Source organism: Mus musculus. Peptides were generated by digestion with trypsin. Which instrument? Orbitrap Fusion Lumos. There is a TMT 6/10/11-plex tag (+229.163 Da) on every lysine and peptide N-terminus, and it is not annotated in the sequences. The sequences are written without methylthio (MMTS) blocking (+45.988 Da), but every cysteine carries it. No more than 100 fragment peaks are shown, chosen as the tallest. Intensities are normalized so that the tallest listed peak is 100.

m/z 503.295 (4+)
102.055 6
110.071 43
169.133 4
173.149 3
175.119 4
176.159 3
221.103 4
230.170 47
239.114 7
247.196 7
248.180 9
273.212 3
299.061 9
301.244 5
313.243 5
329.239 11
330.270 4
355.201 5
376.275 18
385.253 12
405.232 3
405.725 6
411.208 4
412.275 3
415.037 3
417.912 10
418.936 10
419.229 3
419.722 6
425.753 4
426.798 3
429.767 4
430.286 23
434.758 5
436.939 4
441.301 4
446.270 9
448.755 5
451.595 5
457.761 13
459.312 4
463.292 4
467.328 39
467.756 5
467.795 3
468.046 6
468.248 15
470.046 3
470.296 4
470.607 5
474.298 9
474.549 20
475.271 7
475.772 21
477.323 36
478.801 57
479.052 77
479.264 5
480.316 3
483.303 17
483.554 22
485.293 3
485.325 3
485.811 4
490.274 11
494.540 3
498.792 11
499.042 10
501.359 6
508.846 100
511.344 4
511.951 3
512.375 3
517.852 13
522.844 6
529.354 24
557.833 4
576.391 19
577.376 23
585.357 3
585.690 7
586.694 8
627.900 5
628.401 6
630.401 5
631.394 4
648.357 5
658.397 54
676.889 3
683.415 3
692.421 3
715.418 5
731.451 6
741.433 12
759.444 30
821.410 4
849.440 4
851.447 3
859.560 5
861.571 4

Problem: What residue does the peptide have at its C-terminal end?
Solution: Lysine, K.

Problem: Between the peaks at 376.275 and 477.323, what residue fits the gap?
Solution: The peaks are 101.048 apart, matching threonine (T) with residue mass 101.048.

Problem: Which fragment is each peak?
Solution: y1 +K 376.275 | y2 +T 477.323 | y3 +V 576.391 | y4++ +K 467.328 | y5++ +T[+79.9663] 557.833 | y6+++ +H 417.912 | y7++ +T 676.889 | y7+++ 451.595 | b1 +V 329.239 | b2 +T 430.286 | b3 +V 529.354 | b4 +E 658.397 | b5 +T 759.444 | b6++ +H 448.755 | b9+++ +T[+79.9663]KV 511.951 | y2-H2O 459.312 | y5-H3PO4++ 508.846 | y6-H3PO4++ 577.376 | y7-H3PO4++ 627.900 | y8-H3PO4++ 692.421 | b2-H2O 412.275 | b3-H2O 511.344 | b5-H2O 741.433 | b7-H3PO4++ 490.274 | a1 301.244 | a3 501.359 | a4 630.401 | a5 731.451 | p-H3PO4++++ 478.801 | p-H2O++++ 498.792 | p-NH3++++ 499.042 | internal TH-H2O 221.103 | internal TH 239.114 | imm(E) 102.055 | imm(H) 110.071 | intact tag 230.170 | p-H3PO4++++ M+1 479.052 | y7-H3PO4++ M+1 628.401

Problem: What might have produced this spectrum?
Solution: VTVETHT[+79.9663]KVTK [very strong, 99%]

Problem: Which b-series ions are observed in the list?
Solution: b1, b2, b3, b4, b5, b6 and b9.